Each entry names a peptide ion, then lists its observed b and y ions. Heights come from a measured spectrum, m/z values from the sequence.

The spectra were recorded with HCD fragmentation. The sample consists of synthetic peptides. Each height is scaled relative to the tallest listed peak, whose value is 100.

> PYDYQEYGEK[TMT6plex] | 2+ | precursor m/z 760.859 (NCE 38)
261.123; 25 <b2>
376.150; 100 <b3>
376.276; 54 <y1>
505.318; 17 <y2>
539.214; 7 <b4>
562.340; 61 <y3>
725.403; 60 <y4>
854.446; 34 <y5>
982.504; 11 <y6>
1145.568; 8 <y7>
1260.595; 6 <y8>

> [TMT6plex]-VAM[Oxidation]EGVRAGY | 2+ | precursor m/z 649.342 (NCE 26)
182.081; 13 <y1>
239.103; 14 <y2>
310.140; 9 <y3>
329.239; 58 <b1>
400.276; 20 <b2>
466.241; 6 <y4>
494.776; 46 <b7(2+)>
530.295; 10 <b8(2+)>
547.311; 10 <b3>
558.805; 19 <b9(2+)>
565.309; 6 <y5>
622.331; 100 <y6>
676.354; 52 <b4>
733.375; 18 <b5>
832.444; 23 <b6>
898.409; 8 <y8>
969.446; 56 <y9>

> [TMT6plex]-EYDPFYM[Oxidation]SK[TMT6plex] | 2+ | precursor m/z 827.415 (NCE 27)
359.213; 12 <b1>
376.276; 5 <y1>
463.308; 5 <y2>
509.267; 2 <y6(2+)>
522.276; 6 <b2>
610.343; 3 <y3>
637.303; 100 <b3>
773.406; 4 <y4>
881.424; 3 <b5>
1017.528; 40 <y6>
1044.488; 3 <b6>
1132.555; 2 <y7>
1191.523; 1 <b7>
1295.618; 3 <y8>

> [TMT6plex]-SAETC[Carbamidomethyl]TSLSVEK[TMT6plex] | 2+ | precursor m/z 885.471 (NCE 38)
317.202; 59 <b1>
376.276; 100 <y1>
388.239; 46 <b2>
505.318; 58 <y2>
517.282; 71 <b3>
604.387; 28 <y3>
618.330; 27 <b4>
691.419; 46 <y4>
778.360; 21 <b5>
804.503; 15 <y5>
879.408; 18 <b6>
891.535; 20 <y6>
966.440; 25 <b7>
992.583; 12 <y7>
1079.524; 17 <b8>
1152.613; 10 <y8>
1166.556; 17 <b9>
1253.661; 11 <y9>
1265.625; 4 <b10>
1382.703; 4 <y10>
1394.667; 8 <b11>
1453.741; 4 <y11>

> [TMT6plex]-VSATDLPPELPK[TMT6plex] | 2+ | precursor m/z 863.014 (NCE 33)
329.239; 25 <b1>
376.276; 8 <y1>
416.271; 12 <b2>
455.284; 10 <y6(2+)>
473.328; 100 <y2>
487.308; 12 <b3>
586.413; 19 <y3>
588.355; 8 <b4>
703.382; 99 <b5>
715.455; 4 <y4>
812.508; 17 <y5>
816.466; 71 <b6>
909.561; 73 <y6>
913.519; 7 <b7>
1022.645; 17 <y7>
1137.672; 2 <y8>
1139.615; 9 <b9>
1238.719; 3 <y9>
1252.699; 10 <b10>
1309.756; 1 <y10>
1396.788; 5 <y11>

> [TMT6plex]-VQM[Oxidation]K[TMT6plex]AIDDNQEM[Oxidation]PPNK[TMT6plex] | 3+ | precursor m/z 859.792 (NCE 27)
294.189; 8 <y3(2+)>
329.239; 12 <b1>
342.716; 36 <y4(2+)>
376.276; 13 <y1>
416.233; 2 <y5(2+)>
457.297; 6 <b2>
481.299; 2 <b4(2+)>
490.319; 7 <y2>
516.817; 5 <b5(2+)>
573.359; 4 <b6(2+)>
587.371; 30 <y3>
604.333; 1 <b3>
630.873; 16 <b7(2+)>
684.424; 100 <y4>
688.386; 21 <b8(2+)>
745.408; 5 <b9(2+)>
809.437; 12 <b10(2+)>
831.460; 10 <y5>
873.958; 25 <b11(2+)>
947.476; 10 <b12(2+)>
960.502; 4 <y6>
987.522; 2 <y13(2+)>
1032.628; 1 <b5>
1088.561; 1 <y7>
1202.604; 6 <y8>
1317.631; 3 <y9>
1375.766; 2 <b8>
1432.658; 2 <y10>
1489.808; 2 <b9>
1545.742; 1 <y11>
1746.910; 2 <b11>